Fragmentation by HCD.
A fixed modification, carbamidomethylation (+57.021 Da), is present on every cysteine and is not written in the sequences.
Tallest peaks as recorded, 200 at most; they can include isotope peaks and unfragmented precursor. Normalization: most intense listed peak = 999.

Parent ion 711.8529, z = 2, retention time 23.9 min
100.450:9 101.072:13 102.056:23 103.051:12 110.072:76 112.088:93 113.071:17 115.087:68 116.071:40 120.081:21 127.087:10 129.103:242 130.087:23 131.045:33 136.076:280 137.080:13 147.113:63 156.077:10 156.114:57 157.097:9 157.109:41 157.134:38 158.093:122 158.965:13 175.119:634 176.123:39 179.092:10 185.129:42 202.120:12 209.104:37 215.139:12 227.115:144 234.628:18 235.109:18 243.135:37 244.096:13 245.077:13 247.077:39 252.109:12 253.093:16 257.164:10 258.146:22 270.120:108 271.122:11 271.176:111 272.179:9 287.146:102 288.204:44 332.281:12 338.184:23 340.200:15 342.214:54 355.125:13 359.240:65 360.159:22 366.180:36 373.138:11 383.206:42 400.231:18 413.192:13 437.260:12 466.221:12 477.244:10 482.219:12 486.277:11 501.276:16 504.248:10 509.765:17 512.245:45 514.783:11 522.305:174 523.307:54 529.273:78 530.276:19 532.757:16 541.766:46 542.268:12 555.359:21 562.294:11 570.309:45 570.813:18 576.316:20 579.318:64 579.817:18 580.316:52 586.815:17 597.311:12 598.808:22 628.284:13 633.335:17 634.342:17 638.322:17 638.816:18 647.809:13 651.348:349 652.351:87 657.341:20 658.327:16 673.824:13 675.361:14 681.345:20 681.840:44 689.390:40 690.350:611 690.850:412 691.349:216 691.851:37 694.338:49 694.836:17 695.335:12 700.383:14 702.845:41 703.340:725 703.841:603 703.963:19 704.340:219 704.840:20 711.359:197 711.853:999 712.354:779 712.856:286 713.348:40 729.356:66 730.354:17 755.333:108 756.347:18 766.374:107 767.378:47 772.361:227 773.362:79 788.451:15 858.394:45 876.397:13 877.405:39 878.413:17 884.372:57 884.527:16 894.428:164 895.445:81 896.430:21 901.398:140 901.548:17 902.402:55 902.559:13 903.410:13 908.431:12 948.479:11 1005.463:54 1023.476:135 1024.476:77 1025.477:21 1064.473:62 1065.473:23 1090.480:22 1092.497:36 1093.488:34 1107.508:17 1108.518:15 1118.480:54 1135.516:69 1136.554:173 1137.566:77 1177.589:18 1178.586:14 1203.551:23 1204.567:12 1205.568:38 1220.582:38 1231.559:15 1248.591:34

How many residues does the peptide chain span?
Peptide length = 11 residues.

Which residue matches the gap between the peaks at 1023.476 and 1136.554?
Spacing 113.078 -> leucine or isoleucine (L/I), residue mass 113.084.

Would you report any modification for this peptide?
Yes, it has carbamylation on the N-terminus.

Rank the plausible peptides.
  [+43.0058]-SRLEQDEYALR, firm

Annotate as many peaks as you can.
175.119,y1
288.204,y2
359.240,y3
522.305,y4
651.348,y5
766.374,y6
894.428,y7
1023.476,y8
512.245,y8++
1136.554,y9
131.045,b1
287.146,b2
400.231,b3
529.273,b4
657.341,b5
772.361,b6
901.398,b7
1064.473,b8
1135.516,b9
1248.591,b10
157.109,y1-H2O
158.093,y1-NH3
271.176,y2-NH3
342.214,y3-NH3
633.335,y5-H2O
877.405,y7-NH3
1005.463,y8-H2O
638.322,y10-NH3++
270.120,b2-NH3
383.206,b3-NH3
755.333,b6-NH3
884.372,b7-NH3
1118.480,b9-NH3
1231.559,b10-NH3
103.051,a1
501.276,a4
1107.508,a9
702.845,p-H2O++
703.340,p-NH3++
711.853,p++
157.134,int. AL-CO
185.129,int. AL
215.139,int. LE-CO
235.109,int. YA
243.135,int. LE
245.077,int. DE
355.125,int. EQD-H2O
373.138,int. EQD
101.072,immonium Q
102.056,immonium E
112.088,immonium R-NH3
136.076,immonium Y
137.080,immonium Y isotope
176.123,y1 isotope
271.122,b2-NH3 isotope
272.179,y2-NH3 isotope
523.307,y4 isotope
530.276,b4 isotope
652.351,y5 isotope
703.841,p-NH3++ isotope
704.340,p-NH3++ 2nd isotope
704.840,p-NH3++ 3rd isotope
712.354,p++ isotope
712.856,p++ 2nd isotope
767.378,y6 isotope
773.362,b6 isotope
878.413,y7-NH3 isotope
902.402,b7 isotope
903.410,b7 2nd isotope
1024.476,y8 isotope
1025.477,y8 2nd isotope
1065.473,b8 isotope
1108.518,a9 isotope
1137.566,y9 isotope